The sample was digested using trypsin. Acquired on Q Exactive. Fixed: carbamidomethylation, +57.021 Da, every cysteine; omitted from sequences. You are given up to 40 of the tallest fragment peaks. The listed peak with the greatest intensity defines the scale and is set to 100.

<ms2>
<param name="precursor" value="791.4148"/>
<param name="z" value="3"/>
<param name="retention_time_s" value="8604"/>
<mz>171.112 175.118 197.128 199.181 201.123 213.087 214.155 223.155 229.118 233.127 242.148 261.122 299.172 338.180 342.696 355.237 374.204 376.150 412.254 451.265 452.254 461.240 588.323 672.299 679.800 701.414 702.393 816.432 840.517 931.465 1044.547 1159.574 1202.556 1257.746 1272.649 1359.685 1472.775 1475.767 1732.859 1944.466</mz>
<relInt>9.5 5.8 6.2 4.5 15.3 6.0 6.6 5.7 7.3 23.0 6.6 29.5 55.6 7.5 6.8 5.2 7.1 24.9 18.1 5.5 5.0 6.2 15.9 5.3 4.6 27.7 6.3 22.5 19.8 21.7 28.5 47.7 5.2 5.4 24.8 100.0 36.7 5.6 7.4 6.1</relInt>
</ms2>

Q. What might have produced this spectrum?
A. AVQLIDPYISIDLDDIHIYR
Probability correct: 90%
Could also be: -

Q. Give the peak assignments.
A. y1 (175.118), y2 (338.180), y3 (451.265), y4 (588.323), y5 (701.414), y6 (816.432), y7 (931.465), y8 (1044.547), y9 (1159.574), y10 (1272.649), y11 (1359.685), y12 (1472.775), y14 (1732.859), b2 (171.112), b3 (299.172), b4 (412.254), y5-NH3++ (342.696), internal IS (201.123), internal DP (213.087), internal QL-CO (214.155), internal ID (229.118), internal PY-CO (233.127), internal QL (242.148), internal PY (261.122), internal PYI (374.204), internal DPY (376.150), internal PYIS (461.240)

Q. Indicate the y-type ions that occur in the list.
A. y1, y2, y3, y4, y5, y6, y7, y8, y9, y10, y11, y12 and y14.